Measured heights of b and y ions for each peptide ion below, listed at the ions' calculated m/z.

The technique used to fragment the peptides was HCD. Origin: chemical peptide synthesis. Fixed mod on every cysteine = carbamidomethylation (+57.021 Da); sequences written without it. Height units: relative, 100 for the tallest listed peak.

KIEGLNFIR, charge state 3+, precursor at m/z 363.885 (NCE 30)
(175.119 100) "y1"
(218.139 5) "y3^2"
(242.186 7) "b2"
(288.203 75) "y2"
(371.229 7) "b3"
(428.250 58) "b4"
(435.271 72) "y3"
(541.334 20) "b5"
(549.314 56) "y4"
(655.377 8) "b6"

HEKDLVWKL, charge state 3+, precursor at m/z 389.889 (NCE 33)
(132.102 35) "y1"
(255.619 59) "b4^2"
(260.197 92) "y2"
(267.109 100) "b2"
(312.161 19) "b5^2"
(361.695 3) "b6^2"
(395.204 18) "b3"
(446.276 43) "y3"
(454.735 4) "b7^2"
(510.231 58) "b4"
(545.345 15) "y4"
(623.315 36) "b5"
(658.429 2) "y5"
(722.383 32) "b6"
(908.462 6) "b7"

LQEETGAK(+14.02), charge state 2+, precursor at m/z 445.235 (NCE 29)
(161.128 3) "y1"
(242.150 21) "b2"
(289.187 7) "y3"
(388.693 4) "y7^2"
(390.235 20) "y4"
(519.277 19) "y5"
(648.320 100) "y6"
(776.378 20) "y7"

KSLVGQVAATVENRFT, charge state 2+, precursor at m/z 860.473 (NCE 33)
(216.134 16) "b2"
(267.134 2) "y2"
(329.218 24) "b3"
(423.235 5) "y3"
(428.287 39) "b4"
(485.308 9) "b5"
(537.278 39) "y4"
(613.367 19) "b6"
(666.321 17) "y5"
(712.435 21) "b7"
(727.410 9) "b14^2"
(765.389 17) "y6"
(783.472 11) "b8"
(800.944 6) "b15^2"
(854.509 8) "b9"
(866.437 34) "y7"
(937.474 47) "y8"
(955.557 3) "b10"
(1008.511 100) "y9"
(1054.625 3) "b11"
(1107.579 54) "y10"
(1183.668 3) "b12"
(1235.638 19) "y11"
(1292.659 79) "y12"
(1391.728 13) "y13"

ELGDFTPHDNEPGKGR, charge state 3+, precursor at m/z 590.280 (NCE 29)
(175.119 7) "y1"
(232.140 3) "y2"
(243.134 7) "b2"
(257.658 13) "y5^2"
(379.201 2) "y7^2"
(417.257 3) "y4"
(436.715 2) "y8^2"
(505.244 39) "y9^2"
(514.310 27) "y5"
(553.771 100) "y10^2"
(604.294 18) "y11^2"
(643.352 2) "y6"
(677.829 21) "y12^2"
(735.342 7) "y13^2"
(757.395 10) "y7"
(763.853 58) "y14^2"
(820.395 3) "y15^2"
(872.422 17) "y8"
(1009.481 7) "y9"
(1106.534 15) "y10"

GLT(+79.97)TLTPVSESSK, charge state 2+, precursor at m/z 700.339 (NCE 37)
(147.113 30) "y1"
(171.113 15) "b2"
(234.145 11) "y2"
(321.177 22) "y3"
(352.127 8) "b3"
(367.190 8) "y7^2"
(450.219 9) "y4"
(537.251 50) "y5"
(636.320 7) "y6"
(733.373 100) "y7"
(834.420 61) "y8"
(947.504 17) "y9"
(1048.552 15) "y10"

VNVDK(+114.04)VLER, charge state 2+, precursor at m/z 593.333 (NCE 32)
(175.119 16) "y1"
(214.119 71) "b2"
(304.162 19) "y2"
(313.187 6) "b3"
(379.730 5) "y5^2"
(417.246 27) "y3"
(428.214 3) "b4"
(437.243 5) "y6^2"
(486.777 22) "y7^2"
(516.314 35) "y4"
(543.799 13) "y8^2"
(670.352 4) "b5"
(758.452 34) "y5"
(769.420 3) "b6"
(873.479 100) "y6"
(882.504 1) "b7"
(972.547 77) "y7"
(1086.590 23) "y8"

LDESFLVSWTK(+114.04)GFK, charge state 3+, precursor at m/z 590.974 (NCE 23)
(147.113 8) "y1"
(229.118 43) "b2"
(294.181 3) "y2"
(347.698 4) "y5^2"
(351.203 10) "y3"
(358.161 7) "b3"
(440.737 9) "y6^2"
(445.193 3) "b4"
(484.253 29) "y7^2"
(533.788 17) "y8^2"
(590.330 100) "y9^2"
(592.261 13) "b5"
(593.341 14) "y4"
(663.864 12) "y10^2"
(694.388 26) "y5"
(705.345 25) "b6"
(707.380 21) "y11^2"
(739.370 3) "b12^2"
(771.901 94) "y12^2"
(804.414 10) "b7"
(829.415 86) "y13^2"
(880.468 21) "y6"
(891.446 5) "b8"
(967.500 54) "y7"
(1066.568 11) "y8"
(1179.652 3) "y9"

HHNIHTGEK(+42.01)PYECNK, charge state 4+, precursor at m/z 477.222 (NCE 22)
(147.113 1) "y1"
(261.156 2) "y2"
(275.125 1) "b2"
(275.618 1) "y4^2"
(366.181 26) "b9^3"
(370.683 1) "b6^2"
(398.532 5) "b10^3"
(399.194 1) "b7^2"
(405.676 31) "y6^2"
(421.186 13) "y3"
(452.886 2) "b11^3"
(463.715 9) "b8^2"
(495.901 3) "b12^3"
(548.768 100) "b9^2"
(550.229 37) "y4"
(597.294 4) "b10^2"
(639.311 2) "b5"
(678.826 5) "b11^2"
(713.292 13) "y5"
(743.347 2) "b12^2"
(810.345 29) "y6"